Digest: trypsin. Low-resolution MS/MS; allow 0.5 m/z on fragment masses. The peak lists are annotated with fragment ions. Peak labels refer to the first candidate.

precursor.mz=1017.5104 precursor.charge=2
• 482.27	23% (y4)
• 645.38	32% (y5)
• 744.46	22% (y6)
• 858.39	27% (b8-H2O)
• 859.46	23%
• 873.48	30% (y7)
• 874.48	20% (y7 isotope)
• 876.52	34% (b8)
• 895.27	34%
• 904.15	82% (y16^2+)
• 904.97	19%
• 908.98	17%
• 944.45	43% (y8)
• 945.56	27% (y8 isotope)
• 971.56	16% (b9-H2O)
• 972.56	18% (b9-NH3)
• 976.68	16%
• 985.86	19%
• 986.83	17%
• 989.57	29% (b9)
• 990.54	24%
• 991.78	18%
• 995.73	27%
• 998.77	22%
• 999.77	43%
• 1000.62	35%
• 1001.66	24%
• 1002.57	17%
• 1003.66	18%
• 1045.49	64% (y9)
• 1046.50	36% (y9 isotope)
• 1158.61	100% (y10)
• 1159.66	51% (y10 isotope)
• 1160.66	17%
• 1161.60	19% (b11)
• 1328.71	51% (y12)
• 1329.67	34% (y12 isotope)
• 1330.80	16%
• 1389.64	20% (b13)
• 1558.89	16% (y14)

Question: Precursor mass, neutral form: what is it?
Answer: Using (m/z − 1.00728) × 2, the mass is 2033.006 Da.

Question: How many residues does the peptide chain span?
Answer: 18 amino acid residues.

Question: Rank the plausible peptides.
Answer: NITM(+15.99)TEGILTAEVYSFTK (99%)

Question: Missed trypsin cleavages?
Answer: The peptide contains none.

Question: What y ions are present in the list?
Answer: y4, y5, y6, y7, y8, y9, y10, y12, y14 and y16.

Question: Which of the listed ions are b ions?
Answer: b8, b9, b11 and b13.

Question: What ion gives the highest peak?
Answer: m/z 1158.61 = y10; the last 10 residues (LTAEVYSFTK), charge 1+.